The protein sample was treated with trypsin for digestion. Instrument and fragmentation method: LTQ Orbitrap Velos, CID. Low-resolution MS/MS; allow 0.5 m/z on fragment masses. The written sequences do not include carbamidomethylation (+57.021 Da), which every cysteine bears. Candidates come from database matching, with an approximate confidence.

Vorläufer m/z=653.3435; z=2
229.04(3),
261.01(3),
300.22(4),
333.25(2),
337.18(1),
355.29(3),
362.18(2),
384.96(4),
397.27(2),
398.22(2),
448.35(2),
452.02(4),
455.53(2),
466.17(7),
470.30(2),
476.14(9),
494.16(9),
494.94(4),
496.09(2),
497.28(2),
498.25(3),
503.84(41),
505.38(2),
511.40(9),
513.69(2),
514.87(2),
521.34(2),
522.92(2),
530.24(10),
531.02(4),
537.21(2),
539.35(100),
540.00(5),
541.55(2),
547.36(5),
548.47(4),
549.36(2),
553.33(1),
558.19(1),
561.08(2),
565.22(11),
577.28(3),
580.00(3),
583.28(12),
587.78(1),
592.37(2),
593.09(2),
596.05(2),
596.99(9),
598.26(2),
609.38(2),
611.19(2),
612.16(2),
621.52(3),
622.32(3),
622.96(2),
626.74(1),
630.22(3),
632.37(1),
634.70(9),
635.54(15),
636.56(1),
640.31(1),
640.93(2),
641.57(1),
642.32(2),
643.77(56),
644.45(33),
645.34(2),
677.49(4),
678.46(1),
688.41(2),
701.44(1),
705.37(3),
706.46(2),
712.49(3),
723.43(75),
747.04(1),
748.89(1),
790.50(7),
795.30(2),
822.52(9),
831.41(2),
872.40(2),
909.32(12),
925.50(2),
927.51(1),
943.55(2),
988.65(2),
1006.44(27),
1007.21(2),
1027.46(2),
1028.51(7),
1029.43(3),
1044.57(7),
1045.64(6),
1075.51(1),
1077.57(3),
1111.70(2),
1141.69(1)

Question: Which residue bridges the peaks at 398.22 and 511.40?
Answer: Delta = 113.18; match: leucine or isoleucine (L/I) (residue mass 113.08).

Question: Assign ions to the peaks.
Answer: y2 = 261.01, y3 = 398.22, y4 = 511.40, y6 = 723.43, y7 = 822.52, y8 = 909.32, y9 = 1006.44, y9^2 = 503.84, y10 = 1077.57, y10^2 = 539.35, y11^2 = 596.99, b2 = 229.04, b3 = 300.22, b4 = 397.27, b6 = 583.28, b8 = 795.30, y5-NH3 = 609.38, y6-H2O = 705.37, y9-H2O = 988.65, y10-H2O^2 = 530.24, b5-H2O = 466.17, b6-H2O = 565.22, p-H2O^2 = 644.45, y6-H2O iso1 = 706.46

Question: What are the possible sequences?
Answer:
  IDAPSVPDLHNK (99%)

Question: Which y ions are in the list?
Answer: y2, y3, y4, y6, y7, y8, y9, y10 and y11.